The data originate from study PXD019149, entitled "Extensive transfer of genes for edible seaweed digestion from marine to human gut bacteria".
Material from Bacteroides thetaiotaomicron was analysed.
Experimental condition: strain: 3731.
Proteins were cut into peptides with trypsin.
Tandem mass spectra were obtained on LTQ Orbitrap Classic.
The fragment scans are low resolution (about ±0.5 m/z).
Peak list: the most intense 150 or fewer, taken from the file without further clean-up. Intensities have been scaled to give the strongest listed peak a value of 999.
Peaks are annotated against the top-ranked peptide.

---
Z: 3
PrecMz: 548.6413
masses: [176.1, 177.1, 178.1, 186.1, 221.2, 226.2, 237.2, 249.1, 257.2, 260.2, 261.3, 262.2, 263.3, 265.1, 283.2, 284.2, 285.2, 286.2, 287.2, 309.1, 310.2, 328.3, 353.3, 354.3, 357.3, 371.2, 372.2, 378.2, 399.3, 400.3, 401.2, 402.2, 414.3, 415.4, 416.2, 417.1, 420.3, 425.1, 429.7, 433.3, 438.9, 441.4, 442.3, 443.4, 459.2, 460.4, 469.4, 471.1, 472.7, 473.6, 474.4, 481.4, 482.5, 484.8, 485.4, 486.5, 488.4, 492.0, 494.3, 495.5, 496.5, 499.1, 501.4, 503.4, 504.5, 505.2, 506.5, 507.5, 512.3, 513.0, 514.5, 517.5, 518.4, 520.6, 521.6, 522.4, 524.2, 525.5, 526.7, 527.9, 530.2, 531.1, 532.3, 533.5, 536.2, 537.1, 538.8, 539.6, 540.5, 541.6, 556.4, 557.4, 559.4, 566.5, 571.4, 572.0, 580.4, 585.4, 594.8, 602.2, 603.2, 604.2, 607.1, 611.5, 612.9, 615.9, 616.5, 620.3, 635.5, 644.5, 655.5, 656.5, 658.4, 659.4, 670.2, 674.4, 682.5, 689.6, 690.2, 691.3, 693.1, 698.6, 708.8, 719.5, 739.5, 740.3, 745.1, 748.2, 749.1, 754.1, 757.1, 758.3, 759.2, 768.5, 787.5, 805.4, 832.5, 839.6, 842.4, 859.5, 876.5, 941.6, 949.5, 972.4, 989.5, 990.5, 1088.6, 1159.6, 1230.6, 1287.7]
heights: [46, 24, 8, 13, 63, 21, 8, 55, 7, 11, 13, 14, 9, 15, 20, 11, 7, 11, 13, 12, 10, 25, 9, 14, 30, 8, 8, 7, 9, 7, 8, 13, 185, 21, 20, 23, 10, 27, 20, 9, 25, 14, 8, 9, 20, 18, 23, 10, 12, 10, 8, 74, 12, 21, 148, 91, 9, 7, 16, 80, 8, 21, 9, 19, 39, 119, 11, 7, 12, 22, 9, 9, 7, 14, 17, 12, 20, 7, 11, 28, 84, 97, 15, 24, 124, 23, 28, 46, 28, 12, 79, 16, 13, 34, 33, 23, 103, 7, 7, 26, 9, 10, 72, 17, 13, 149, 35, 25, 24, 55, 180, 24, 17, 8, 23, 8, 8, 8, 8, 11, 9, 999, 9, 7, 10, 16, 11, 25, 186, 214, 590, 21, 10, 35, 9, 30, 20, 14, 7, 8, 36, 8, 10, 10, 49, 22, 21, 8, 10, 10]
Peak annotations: y15++ at 698.6, b16++ at 757.1, y16++ at 749.1, y4 at 414.3, y7 at 655.5, b13++ at 615.9, y5 at 485.4, b11-H2O++ or b11-NH3++ at 536.2, b16+++ at 505.2, b12++ at 580.4, b10++ at 495.5, y6 at 556.4, a2 at 221.2, b2 at 249.1, b14++ at 644.5, b10 at 989.5, b9 at 876.5, y8 at 768.5, b12-H2O++ at 571.4, b8 at 805.4, y3 at 357.3, b6 at 620.3, y7++ at 328.3, b9++ at 438.9, y7 isotope at 656.5, y14++ at 670.2, b10 isotope at 990.5, y11++ at 513.0, b11 at 1088.6, y4 isotope at 415.4, y6 isotope at 557.4
Shortlist:
1. FTGNEAGKALVAAGPKL, near certain, 99%
Modified residues: none; Mass error: -1.3 ppm; Matched intensity: 61%; Bond coverage: 12 of 16; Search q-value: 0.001; Species: Bacteroides thetaiotaomicron; Residues whose order the peaks leave open: N4-A6, G7-K8, P15-K16